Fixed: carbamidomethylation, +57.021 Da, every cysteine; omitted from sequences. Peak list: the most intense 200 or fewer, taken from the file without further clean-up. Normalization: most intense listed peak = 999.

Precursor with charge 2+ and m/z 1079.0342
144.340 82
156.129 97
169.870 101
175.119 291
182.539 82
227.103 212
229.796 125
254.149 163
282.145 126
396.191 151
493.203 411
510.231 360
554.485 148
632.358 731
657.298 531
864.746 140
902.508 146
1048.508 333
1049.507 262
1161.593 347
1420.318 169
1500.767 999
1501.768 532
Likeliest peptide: [Gln->pyro-Glu]-QGLNNFPEILAETDGVMVAR
Posterior probability: 0.90
Modifications: cyclisation to pyroglutamate on the N-terminus | Calculated monoisotopic mass: 2156.0572 Da | Matched intensity: 83% | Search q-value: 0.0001
Fragment assignments: 175.119 y1; 632.358 y6; 1048.508 y10; 1161.593 y11; 1500.767 y14; 282.145 b3; 396.191 b4; 510.231 b5; 657.298 b6; 493.203 b5-NH3; 254.149 a3; 227.103 internal-PE; 1049.507 y10 iso1; 1501.768 y14 iso1

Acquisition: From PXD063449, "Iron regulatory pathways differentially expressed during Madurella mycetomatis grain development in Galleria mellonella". The sample is from Madurella mycetomatis. Conditions of this sample: strain: MM55; material: mycelia; treatment: iron limitation; time: 7 days; medium: iron-deplete yeast nitrogen base with glucose and glutamine, pH 6.5; extract: SDS lysate, FASP tryptic digest. Enzyme used for proteolysis: trypsin. MS instrument: Q Exactive | fragmentation: HCD.